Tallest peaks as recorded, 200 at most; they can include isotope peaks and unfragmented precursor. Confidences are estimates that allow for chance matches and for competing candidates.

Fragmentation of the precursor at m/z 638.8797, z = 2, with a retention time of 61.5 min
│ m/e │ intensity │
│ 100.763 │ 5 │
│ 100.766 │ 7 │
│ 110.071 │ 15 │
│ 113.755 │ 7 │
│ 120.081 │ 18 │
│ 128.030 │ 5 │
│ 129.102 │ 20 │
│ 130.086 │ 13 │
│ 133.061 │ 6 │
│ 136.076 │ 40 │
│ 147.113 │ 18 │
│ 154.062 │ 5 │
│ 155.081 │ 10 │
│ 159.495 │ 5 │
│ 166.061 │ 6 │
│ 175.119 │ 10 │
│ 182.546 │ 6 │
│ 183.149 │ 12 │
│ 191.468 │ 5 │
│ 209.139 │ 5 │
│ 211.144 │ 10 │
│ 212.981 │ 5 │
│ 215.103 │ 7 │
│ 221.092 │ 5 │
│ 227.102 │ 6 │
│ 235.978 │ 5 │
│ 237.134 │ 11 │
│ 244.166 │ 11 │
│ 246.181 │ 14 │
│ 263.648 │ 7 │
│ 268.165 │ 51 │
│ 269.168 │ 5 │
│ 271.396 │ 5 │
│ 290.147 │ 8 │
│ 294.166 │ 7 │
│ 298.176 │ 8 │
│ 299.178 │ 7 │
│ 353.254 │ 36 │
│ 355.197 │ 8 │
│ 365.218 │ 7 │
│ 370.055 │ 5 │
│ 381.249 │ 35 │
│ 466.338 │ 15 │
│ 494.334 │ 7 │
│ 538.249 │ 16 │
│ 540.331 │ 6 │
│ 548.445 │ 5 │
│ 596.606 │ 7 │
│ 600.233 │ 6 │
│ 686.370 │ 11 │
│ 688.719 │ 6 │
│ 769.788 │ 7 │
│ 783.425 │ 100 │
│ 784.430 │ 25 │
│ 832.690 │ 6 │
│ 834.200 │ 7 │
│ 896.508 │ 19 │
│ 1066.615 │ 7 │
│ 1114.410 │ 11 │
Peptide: LPGLLPPLDDVK (almost certain, 99%)
Molecular formula: C60H101N13O17
Theoretical neutral mass: 1275.7438 Da
Explained intensity: 58%
Cleavages seen: 7 of 11
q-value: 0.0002
Precursor neutral mass: 1275.745 Da
Order not shown by the fragments: L1-P2, P7-D10
Ions assigned:
y1-H2O 129.102
y1-NH3 130.086
y1 147.113
internal PG 155.081
a2 183.149
b2 211.144
internal DV 215.103
y2 246.181
b3 268.165
b3 iso1 269.168
a4 353.254
b4 381.249
a5 466.338
b5 494.334
internal PPLDD 538.249
y6 686.370
y7 783.425
y7 iso1 784.430
y8 896.508
y10 1066.615

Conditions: The study covers Homo sapiens and Mycobacterium tuberculosis H37Rv. Recorded for this sample: material: exhaled breath condensate; extract: total protein, trypsin digest. Enzyme used for proteolysis: trypsin. Spectrometer: Q Exactive HF-X.